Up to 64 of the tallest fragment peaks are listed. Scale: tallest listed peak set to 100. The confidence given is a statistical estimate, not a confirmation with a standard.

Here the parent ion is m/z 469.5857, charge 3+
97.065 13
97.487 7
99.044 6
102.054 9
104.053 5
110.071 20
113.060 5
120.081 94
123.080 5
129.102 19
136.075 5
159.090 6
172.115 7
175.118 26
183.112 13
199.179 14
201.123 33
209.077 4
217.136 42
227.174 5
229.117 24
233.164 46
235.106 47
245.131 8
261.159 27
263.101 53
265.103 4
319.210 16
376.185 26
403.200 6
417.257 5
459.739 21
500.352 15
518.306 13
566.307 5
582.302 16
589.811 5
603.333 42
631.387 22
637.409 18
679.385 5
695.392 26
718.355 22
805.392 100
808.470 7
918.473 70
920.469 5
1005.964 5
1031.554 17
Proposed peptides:
  IDFLLSDWNKR (confidence 99%)
Monoisotopic mass: 1405.7354 Da; Precursor error: -0.1 ppm; Share of listed intensity explained: 68%; Bonds covered: 8 of 10; Source protein: Pre-mRNA-splicing helicase BRR2 (BRR2, P32639); Residues: 1405-1415; Organism: Saccharomyces cerevisiae; Measured neutral mass: 1405.735 Da; Residues the ladder does not order: I1-D2, N9-K10
Explained peaks: {"Imm-F": 120.081, "Imm-W": 159.090, "y(1)": 175.118, "internal LL-28": 199.179, "a(2)": 201.123, "internal LL": 227.174, "b(2)": 229.117, "internal FL-28": 233.164, "internal DF-28": 235.106, "internal FL": 261.159, "internal DF": 263.101, "b(3)": 376.185, "y(6)^2": 403.200, "y(3)": 417.257, "y(7)^2": 459.739, "y(9)^2": 589.811, "y(4)": 603.333, "y(5)": 718.355, "y(6)": 805.392, "y(7)": 918.473, "y(8)": 1031.554}

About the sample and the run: Taxon: Saccharomyces cerevisiae. Experimental condition: material: whole cell lysate, affinity pulldown eluate; medium: YPD; time: mid-exponential phase. The digesting enzyme was trypsin. Acquisition instrument: Q Exactive.